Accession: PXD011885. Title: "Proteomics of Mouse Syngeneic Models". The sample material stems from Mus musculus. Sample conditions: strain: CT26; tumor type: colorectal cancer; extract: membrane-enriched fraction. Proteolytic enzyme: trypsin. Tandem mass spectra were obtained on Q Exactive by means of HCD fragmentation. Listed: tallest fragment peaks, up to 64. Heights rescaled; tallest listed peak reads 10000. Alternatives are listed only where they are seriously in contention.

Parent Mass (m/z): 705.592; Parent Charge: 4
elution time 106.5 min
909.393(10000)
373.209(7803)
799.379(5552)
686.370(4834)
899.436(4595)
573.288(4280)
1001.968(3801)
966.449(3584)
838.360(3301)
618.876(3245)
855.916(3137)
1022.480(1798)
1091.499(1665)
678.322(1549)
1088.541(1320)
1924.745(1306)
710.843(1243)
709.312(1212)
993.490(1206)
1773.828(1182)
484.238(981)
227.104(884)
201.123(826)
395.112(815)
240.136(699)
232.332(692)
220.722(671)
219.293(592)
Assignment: ALEHEEEALSLGSVHEAEAMLAEPEK
Chance of being right: 90%
Modified residues: none; Share of listed intensity explained: 82%; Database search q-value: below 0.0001; Protein's organism: Mus musculus; Precursor neutral mass: 2818.339 Da; Residues the ladder does not order: A1-E6, G12-E16, A17-E18, A22-E23, P24-K26
Fragment matches:
909.393(10000) "b8"
373.209(7803) "y3"
799.379(5552) "y15^2"
686.370(4834) "y6"
899.436(4595) "y17^2"
573.288(4280) "y5"
1001.968(3801) "b19^2"
966.449(3584) "b18^2"
838.360(3301) "b7"
618.876(3245) "?"
855.916(3137) "y16^2"
1022.480(1798) "b9"
1091.499(1665) "b10-18"
678.322(1549) "?"
1088.541(1320) "y10"
1924.745(1306) "?"
710.843(1243) "?"
709.312(1212) "b6"
993.490(1206) "?"
1773.828(1182) "?"
484.238(981) "y4-18"
227.104(884) "internal-EP"
201.123(826) "internal-LS"
395.112(815) "?"
240.136(699) "?"
232.332(692) "?"
220.722(671) "?"
219.293(592) "?"